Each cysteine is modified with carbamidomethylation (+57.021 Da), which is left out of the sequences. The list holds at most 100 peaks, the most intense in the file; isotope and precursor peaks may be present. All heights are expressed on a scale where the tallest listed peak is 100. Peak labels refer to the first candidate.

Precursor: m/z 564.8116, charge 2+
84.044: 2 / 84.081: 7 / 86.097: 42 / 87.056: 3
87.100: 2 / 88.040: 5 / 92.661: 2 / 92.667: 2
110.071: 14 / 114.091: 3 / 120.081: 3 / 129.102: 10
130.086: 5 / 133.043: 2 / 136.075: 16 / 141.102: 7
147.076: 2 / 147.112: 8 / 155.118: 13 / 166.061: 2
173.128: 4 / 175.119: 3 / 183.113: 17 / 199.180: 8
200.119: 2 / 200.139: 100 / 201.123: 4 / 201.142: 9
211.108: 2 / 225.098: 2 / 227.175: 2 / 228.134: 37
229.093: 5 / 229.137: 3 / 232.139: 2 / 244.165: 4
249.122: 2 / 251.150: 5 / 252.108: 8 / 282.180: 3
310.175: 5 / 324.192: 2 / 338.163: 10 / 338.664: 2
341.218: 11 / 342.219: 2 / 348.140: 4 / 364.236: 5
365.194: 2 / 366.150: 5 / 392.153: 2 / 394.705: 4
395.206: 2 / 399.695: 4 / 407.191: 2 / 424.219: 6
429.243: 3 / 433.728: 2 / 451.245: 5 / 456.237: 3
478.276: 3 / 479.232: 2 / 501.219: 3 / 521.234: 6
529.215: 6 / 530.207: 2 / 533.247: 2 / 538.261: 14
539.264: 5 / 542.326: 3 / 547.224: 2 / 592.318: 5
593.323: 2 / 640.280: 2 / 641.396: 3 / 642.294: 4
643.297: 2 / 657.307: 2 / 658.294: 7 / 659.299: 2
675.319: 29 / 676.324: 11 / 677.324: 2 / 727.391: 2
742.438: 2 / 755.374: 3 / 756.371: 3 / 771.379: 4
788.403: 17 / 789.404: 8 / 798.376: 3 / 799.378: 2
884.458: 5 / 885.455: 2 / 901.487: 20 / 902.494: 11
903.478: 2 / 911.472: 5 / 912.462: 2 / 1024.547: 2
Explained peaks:
ion	m/z
y1	147.112
y2	310.175
y3	424.219
y4	538.261
y5	675.319
y5++	338.163
y6	788.403
y6++	394.705
y7	901.487
y7++	451.245
b2	228.134
b3	341.218
y1-H2O	129.102
y1-NH3	130.086
y3-NH3	407.191
y4-NH3	521.234
y5-NH3	658.294
y6-NH3	771.379
y7-NH3	884.458
b2-NH3	211.108
b3-NH3	324.192
a1	87.056
a2	200.139
internal-IL-CO	199.180
internal-IL	227.175
internal-NN	229.093
internal-IH	251.150
internal-HN	252.108
internal-LIH	364.236
internal-IHN	365.194
internal-HNN	366.150
internal-NNY	392.153
internal-LIHN	478.276
internal-IHNN	479.232
internal-HNNY	529.215
imm K-NH3	84.081
imm L/I	86.097
imm H	110.071
imm Y	136.075
imm L/I M+1	87.100
a2 M+1	201.142
b2 M+1	229.137
y5++ M+1	338.664
b3 M+1	342.219
y6++ M+1	395.206
y4 M+1	539.264
y5-NH3 M+1	659.299
y5 M+1	676.324
y5 M+2	677.324
y6 M+1	789.404
y7-NH3 M+1	885.455
y7 M+1	902.494
Proposed sequence: NILIHNNYK
Match probability: 99%
Other candidates: none found
PTMs: none | Elemental formula: C51H81N15O14 | Calculated mass: 1127.6087 Da | Backbone bonds with an ion: 7 of 8 | From protein: Transmembrane protease serine 11D (TMPRSS11D, O60235) | Position in protein: 257-265 | Protein's organism: Homo sapiens | Order not fixed by the main ion series: N1-I2

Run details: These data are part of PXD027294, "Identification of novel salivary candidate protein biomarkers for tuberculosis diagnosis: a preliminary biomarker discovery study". Organism(s): Homo sapiens. The sample: material: saliva. Digest: trypsin. Which instrument and fragmentation? Q Exactive and HCD.